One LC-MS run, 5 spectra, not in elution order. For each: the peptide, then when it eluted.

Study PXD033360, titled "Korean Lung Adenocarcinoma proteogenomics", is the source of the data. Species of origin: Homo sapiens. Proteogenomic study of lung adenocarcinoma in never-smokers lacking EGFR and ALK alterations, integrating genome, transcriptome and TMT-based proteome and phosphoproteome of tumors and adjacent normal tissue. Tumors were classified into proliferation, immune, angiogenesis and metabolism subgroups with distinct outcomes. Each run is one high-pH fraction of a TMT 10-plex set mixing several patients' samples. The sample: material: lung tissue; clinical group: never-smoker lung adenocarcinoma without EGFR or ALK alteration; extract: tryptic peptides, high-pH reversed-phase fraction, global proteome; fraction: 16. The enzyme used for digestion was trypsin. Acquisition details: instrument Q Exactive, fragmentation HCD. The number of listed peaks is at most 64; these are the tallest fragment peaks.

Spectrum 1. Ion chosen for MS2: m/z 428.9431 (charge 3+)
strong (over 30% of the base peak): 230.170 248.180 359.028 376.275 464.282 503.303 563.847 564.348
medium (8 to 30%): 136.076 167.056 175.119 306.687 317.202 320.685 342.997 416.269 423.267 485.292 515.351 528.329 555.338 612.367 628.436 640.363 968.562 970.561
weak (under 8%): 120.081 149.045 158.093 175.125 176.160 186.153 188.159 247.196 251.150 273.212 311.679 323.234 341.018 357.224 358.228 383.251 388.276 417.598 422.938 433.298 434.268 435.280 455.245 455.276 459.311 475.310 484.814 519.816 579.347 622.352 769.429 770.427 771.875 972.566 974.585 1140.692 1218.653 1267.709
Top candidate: [TMT6plex]-SVSHLRK[TMT6plex]
Probability correct: 98%
Annotation: 376.28 -> y1, 323.23 -> y3²⁺, 435.28 -> y5²⁺, 484.81 -> y6²⁺, 317.20 -> b1, 416.27 -> b2, 503.30 -> b3, 640.36 -> b4, 320.69 -> b4²⁺, 455.28 -> b6²⁺, 515.35 -> y2-NH3, 628.44 -> y3-NH3, 383.25 -> y4-NH3²⁺, 485.29 -> b3-H2O, 622.35 -> b4-H2O, 311.68 -> b4-H2O²⁺, 388.28 -> a2, 475.31 -> a3, 612.37 -> a4, 422.94 -> prec-H2O³⁺, 423.27 -> prec-NH3³⁺, 230.17 -> whole tag
tR = 73.7 min

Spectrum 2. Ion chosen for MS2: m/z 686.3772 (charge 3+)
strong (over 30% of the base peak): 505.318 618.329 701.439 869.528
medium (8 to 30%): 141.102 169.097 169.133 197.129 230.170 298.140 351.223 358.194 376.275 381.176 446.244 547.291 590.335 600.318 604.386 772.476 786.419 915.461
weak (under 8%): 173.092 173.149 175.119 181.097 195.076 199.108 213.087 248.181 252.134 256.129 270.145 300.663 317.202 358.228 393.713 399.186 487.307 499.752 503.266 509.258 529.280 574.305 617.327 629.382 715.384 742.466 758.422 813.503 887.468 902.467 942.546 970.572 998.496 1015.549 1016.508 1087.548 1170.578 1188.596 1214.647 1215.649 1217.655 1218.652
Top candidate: [TMT6plex]-SETAPAETATPAPVEK[TMT6plex]
Probability correct: 99%
Annotation: 376.28 -> y1, 505.32 -> y2, 604.39 -> y3, 701.44 -> y4, 351.22 -> y4²⁺, 772.48 -> y5, 869.53 -> y6, 970.57 -> y7, 317.20 -> b1, 446.24 -> b2, 547.29 -> b3, 618.33 -> b4, 715.38 -> b5, 786.42 -> b6, 915.46 -> b7, 1016.51 -> b8, 1087.55 -> b9, 1188.60 -> b10, 487.31 -> y2-H2O, 529.28 -> b3-H2O, 600.32 -> b4-H2O, 998.50 -> b8-H2O, 1170.58 -> b10-H2O, 590.34 -> a4, 758.42 -> a6, 887.47 -> a7, 141.10 -> int AP-CO, 169.10 -> int AP, 169.13 -> int PV-CO, 173.09 -> int TA, 181.10 -> int TP-H2O, 197.13 -> int PV, 199.11 -> int TP, 252.13 -> int TAP-H2O, 270.15 -> int TAP, 298.14 -> int PAE, 399.19 -> int ETAP, 230.17 -> whole tag
Probable second peptide in the scan: [TMT6plex]-QLSALAEQQR, charge 2, m/z 686.89; its peaks: 175.12 -> y1, 629.38 -> b4, 742.47 -> b5, 813.50 -> b6, 902.47 -> y8, 942.55 -> b7, 1015.55 -> y9
tR = 113.8 min

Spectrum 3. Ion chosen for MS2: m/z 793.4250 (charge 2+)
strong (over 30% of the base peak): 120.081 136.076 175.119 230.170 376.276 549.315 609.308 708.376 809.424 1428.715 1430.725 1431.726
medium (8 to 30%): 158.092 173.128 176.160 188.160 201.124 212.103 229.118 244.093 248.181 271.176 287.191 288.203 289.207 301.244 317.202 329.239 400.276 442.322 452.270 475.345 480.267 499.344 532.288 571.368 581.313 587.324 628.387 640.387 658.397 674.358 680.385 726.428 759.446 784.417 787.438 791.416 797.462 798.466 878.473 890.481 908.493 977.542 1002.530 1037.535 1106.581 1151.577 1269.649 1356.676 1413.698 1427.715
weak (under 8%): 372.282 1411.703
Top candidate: [TMT6plex]-SYEVTVENFLR
Probability correct: 99%
Annotation: 175.12 -> y1, 288.20 -> y2, 549.32 -> y4, 878.47 -> y7, 977.54 -> y8, 1106.58 -> y9, 1269.65 -> y10, 317.20 -> b1, 480.27 -> b2, 609.31 -> b3, 708.38 -> b4, 809.42 -> b5, 908.49 -> b6, 1037.54 -> b7, 1151.58 -> b8, 158.09 -> y1-NH3, 271.18 -> y2-NH3, 532.29 -> y4-NH3, 791.42 -> b5-H2O, 890.48 -> b6-H2O, 289.21 -> a1, 452.27 -> a2, 581.31 -> a3, 680.39 -> a4, 784.42 -> prec-H2O²⁺, 173.13 -> int VT-CO, 201.12 -> int VT, 229.12 -> int EV, 244.09 -> int EN, 120.08 -> F immonium, 136.08 -> Y immonium, 230.17 -> whole tag
tR = 162.2 min

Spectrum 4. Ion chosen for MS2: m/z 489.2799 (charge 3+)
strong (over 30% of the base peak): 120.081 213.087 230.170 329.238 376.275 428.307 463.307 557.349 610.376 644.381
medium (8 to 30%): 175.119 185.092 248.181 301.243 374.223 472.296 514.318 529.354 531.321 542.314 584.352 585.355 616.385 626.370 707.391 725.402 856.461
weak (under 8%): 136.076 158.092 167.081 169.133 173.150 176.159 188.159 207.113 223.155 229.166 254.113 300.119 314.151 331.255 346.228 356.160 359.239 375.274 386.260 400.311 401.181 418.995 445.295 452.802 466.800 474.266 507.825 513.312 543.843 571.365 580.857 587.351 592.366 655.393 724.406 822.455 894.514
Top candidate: [TMT6plex]-VVESPDFSK[TMT6plex]
Probability correct: 99%
Annotation: 376.28 -> y1, 463.31 -> y2, 610.38 -> y3, 725.40 -> y4, 822.46 -> y5, 329.24 -> b1, 428.31 -> b2, 557.35 -> b3, 644.38 -> b4, 856.46 -> b6, 445.30 -> y2-H2O, 223.16 -> y2-H2O²⁺, 592.37 -> y3-H2O, 707.39 -> y4-H2O, 626.37 -> b4-H2O, 301.24 -> a1, 400.31 -> a2, 529.35 -> a3, 616.39 -> a4, 167.08 -> int SP-H2O, 185.09 -> int SP, 213.09 -> int PD, 300.12 -> int SPD, 120.08 -> F immonium, 230.17 -> whole tag
Probable second peptide in the scan: [TMT6plex]-K[TMT6plex]PTFEVAHLDLAR, charge 4, m/z 489.54; its peaks: 175.12 -> y1, 359.24 -> y3, 474.27 -> y4, 587.35 -> y5, 724.41 -> y6, 894.51 -> y8
tR = 134.2 min

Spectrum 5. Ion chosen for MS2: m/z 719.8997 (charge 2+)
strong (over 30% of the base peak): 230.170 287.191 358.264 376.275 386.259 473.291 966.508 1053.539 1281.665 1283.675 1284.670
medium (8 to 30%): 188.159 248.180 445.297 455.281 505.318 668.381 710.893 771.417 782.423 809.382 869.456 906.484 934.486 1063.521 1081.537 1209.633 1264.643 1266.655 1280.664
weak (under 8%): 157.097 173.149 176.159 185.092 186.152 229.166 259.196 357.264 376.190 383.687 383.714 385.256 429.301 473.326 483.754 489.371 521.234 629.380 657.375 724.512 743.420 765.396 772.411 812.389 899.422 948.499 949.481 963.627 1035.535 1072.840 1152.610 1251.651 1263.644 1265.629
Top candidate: [TMT6plex]-GVSPSNYEK[TMT6plex]
Probability correct: 99%
Annotation: 376.28 -> y1, 505.32 -> y2, 668.38 -> y3, 782.42 -> y4, 869.46 -> y5, 966.51 -> y6, 483.75 -> y6²⁺, 1053.54 -> y7, 1152.61 -> y8, 287.19 -> b1, 386.26 -> b2, 473.29 -> b3, 657.38 -> b5, 771.42 -> b6, 934.49 -> b7, 1063.52 -> b8, 765.40 -> y4-NH3, 948.50 -> y6-H2O, 949.48 -> y6-NH3, 1035.54 -> y7-H2O, 455.28 -> b3-H2O, 259.20 -> a1, 358.26 -> a2, 445.30 -> a3, 629.38 -> a5, 743.42 -> a6, 906.48 -> a7, 710.89 -> prec-H2O²⁺, 157.10 -> int SP-CO, 185.09 -> int SP, 230.17 -> whole tag
tR = 106.8 min